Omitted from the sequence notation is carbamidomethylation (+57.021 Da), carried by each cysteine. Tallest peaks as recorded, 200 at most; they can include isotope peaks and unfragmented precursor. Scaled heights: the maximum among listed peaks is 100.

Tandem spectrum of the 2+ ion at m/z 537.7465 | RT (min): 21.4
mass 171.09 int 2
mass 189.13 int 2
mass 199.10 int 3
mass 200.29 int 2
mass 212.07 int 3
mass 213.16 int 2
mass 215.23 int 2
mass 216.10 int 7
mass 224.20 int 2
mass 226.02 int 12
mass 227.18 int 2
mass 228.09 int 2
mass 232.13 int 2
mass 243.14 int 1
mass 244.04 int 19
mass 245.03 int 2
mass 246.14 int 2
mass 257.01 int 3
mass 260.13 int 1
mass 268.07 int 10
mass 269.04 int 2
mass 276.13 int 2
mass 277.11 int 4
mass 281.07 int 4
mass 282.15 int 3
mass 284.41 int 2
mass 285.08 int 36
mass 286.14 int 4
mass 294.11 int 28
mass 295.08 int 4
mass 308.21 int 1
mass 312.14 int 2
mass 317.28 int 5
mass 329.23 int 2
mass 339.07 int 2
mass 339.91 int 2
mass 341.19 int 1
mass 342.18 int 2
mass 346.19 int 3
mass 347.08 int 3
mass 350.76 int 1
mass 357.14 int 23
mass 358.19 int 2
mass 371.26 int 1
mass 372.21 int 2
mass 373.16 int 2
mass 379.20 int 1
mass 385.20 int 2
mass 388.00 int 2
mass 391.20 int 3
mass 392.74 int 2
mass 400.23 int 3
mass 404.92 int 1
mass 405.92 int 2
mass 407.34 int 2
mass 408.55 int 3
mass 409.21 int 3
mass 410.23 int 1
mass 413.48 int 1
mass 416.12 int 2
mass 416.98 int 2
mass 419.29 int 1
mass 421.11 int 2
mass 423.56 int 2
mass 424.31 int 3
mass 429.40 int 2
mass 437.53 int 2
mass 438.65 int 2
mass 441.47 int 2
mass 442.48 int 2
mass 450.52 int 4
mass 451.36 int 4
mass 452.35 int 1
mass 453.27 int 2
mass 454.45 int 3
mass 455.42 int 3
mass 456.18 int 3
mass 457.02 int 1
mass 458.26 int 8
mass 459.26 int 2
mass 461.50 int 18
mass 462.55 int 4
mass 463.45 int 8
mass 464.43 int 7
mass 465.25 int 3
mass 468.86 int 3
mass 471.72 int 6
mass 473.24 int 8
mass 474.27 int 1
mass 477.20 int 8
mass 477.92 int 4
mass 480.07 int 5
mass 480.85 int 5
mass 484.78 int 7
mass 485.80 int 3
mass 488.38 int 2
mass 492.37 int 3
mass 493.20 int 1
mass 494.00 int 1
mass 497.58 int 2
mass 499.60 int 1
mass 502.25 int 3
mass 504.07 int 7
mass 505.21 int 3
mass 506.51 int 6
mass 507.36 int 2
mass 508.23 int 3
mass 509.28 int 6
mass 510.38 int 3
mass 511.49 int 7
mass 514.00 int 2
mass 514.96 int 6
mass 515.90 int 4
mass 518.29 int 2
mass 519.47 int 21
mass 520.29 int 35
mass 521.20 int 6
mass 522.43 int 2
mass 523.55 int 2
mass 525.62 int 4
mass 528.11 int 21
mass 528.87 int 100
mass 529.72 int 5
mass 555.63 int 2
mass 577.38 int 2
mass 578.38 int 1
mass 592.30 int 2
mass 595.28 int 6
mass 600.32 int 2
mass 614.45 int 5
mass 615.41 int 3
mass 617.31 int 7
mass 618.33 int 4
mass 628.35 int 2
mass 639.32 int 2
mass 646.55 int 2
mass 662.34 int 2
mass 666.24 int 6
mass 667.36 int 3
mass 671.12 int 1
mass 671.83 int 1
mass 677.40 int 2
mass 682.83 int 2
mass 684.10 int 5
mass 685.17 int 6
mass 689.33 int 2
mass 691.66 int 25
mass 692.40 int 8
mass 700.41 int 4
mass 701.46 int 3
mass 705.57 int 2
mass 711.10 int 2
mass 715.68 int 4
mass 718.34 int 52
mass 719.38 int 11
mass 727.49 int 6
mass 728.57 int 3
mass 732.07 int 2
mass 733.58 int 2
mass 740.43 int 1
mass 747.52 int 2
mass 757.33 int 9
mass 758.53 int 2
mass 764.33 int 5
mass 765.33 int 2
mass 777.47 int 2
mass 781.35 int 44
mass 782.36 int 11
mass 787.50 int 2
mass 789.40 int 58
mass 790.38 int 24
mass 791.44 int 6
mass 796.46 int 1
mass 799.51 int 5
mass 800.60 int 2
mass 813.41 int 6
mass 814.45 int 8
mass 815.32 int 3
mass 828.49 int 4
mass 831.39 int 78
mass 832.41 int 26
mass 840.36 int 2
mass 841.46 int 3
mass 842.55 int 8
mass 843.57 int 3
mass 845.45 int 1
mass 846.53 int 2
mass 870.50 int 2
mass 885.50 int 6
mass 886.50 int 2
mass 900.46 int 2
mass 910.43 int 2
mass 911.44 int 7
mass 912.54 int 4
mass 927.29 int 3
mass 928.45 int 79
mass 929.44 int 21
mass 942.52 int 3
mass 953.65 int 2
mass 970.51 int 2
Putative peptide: NEITHADFQ [0.99]
Calculated mass: 1073.4778 Da
Error: +0.6 ppm
Bond coverage: 7 of 8
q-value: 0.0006
Source protein: General stress protein Ctc (ctc, P14194)
Taxon: Bacillus subtilis
Precursor neutral mass: 1073.478 Da
Peak annotations: {"528.87": "precursor-H2O 2+", "928.45": "b8", "831.39": "y7", "718.34": "y6", "781.35": "b7", "294.11": "y2", "832.41": "y7 isotope", "357.14": "b3", "929.44": "b8 isotope", "244.04": "b2", "226.02": "b2-H2O", "782.36": "b7 isotope", "719.38": "y6 isotope", "458.26": "b4", "617.31": "y5", "216.10": "a2", "813.41": "y7-H2O", "666.24": "b6", "595.28": "b5", "764.33": "b7-NH3", "277.11": "y2-NH3", "618.33": "y5 isotope", "667.36": "b6 isotope", "409.21": "y3", "276.13": "y2-H2O", "459.26": "b4 isotope", "910.43": "b8-H2O", "358.19": "b3 isotope", "765.33": "b7-NH3 isotope"}

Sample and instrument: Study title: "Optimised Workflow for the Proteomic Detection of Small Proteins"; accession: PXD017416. Sample from Bacillus subtilis subsp. subtilis str. 168. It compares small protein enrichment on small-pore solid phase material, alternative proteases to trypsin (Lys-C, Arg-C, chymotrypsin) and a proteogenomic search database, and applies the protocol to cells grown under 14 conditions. Experimental condition: strain: 168 trp+; material: cells (intracellular proteins); extract: Lys-C digest; method: LTQ Orbitrap Elite, CID. Proteins were digested with trypsin. Fragmentation: CID. Fragment m/z values are accurate only to about 0.5.